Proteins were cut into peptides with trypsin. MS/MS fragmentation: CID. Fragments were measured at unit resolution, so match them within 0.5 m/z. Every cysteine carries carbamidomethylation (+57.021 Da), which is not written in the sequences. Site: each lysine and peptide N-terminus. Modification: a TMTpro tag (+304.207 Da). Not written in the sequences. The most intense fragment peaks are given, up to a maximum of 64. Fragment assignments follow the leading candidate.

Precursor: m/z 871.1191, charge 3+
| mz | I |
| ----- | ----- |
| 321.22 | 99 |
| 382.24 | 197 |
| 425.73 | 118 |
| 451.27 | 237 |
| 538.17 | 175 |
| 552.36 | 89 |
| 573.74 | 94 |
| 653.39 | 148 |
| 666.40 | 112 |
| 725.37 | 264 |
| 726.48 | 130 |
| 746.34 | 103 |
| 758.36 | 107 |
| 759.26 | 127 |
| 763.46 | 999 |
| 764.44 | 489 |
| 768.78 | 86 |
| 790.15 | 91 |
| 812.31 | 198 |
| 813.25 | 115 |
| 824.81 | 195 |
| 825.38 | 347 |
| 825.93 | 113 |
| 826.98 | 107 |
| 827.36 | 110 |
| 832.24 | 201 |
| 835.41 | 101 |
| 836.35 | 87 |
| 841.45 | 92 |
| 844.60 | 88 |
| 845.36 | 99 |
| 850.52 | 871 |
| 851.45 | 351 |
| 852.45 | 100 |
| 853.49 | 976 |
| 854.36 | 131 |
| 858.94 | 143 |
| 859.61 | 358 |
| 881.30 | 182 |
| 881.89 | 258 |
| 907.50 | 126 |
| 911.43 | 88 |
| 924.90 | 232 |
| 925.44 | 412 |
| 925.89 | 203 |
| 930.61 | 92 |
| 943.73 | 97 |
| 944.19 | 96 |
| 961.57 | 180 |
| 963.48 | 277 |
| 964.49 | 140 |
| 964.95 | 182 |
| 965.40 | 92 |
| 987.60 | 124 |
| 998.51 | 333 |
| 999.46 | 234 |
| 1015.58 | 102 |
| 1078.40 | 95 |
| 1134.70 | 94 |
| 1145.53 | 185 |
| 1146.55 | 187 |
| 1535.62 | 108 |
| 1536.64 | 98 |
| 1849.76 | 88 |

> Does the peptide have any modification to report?
No, nothing to report.

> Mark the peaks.
382.24 is y4^2, 425.73 is y5^2, 451.27 is y1, 552.36 is y2, 666.40 is y3, 725.37 is b3, 726.48 is b3 M+1, 746.34 is y4-17, 759.26 is b9-18^2, 763.46 is y4, 764.44 is y4 M+1, 768.78 is b9^2, 812.31 is b4, 813.25 is b4 M+1, 824.81 is b10^2, 850.52 is y5, 851.45 is y5 M+1, 881.89 is b11^2, 924.90 is b12^2, 944.19 is y13^2, 963.48 is y6, 964.49 is y6 M+1, 998.51 is b5, 999.46 is b5 M+1, 1145.53 is b6, 1535.62 is b9, 1536.64 is b9 M+1

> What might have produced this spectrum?
CFLSWFCDDILSPNTK
Confidence: 0.90

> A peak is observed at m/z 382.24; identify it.
For m/z 382.24, the assignment is y4^2: the last 4 residues (PNTK), charge 2+.

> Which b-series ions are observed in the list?
b3, b4, b5, b6, b9, b10, b11 and b12.